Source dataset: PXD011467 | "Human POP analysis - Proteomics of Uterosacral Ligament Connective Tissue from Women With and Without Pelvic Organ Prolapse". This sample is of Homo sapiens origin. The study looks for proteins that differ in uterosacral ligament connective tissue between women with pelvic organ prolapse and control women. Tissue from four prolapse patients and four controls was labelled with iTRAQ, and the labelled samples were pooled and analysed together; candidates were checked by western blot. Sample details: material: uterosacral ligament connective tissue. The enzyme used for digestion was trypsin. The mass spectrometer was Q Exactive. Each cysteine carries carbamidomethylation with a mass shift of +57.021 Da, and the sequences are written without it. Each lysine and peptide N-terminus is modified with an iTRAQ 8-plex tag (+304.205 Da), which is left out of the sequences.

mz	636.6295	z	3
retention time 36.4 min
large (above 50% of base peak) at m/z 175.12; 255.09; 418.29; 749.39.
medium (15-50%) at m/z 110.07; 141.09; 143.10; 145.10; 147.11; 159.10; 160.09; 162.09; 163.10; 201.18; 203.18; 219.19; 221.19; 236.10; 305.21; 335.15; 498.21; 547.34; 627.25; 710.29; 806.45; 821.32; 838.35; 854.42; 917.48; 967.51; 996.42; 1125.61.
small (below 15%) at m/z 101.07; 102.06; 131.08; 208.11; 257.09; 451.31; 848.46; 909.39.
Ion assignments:
  175.12 y1
  335.15 y2
  498.21 y3
  627.25 y4
  418.29 b1
  547.34 b2
  749.39 b4
  848.46 b5
  710.29 y5-CH4SO
  838.35 y6-CH4SO
  909.39 y7-CH4SO
  996.42 y8-CH4SO
  917.48 b6-H2O
  101.07 immonium Q
  102.06 immonium E
Sequence: LESDVSAQM[Oxidation]EYCR
Estimated probability: 99%
Also possible: none in contention
Molecular formula: C71[13C]7H126N21[15N]O29S2
Precursor error: -2.1 ppm
Backbone bonds with an ion: 8 of 12
Protein: Fibrinogen beta chain (FGB, P02675)
Organism: Homo sapiens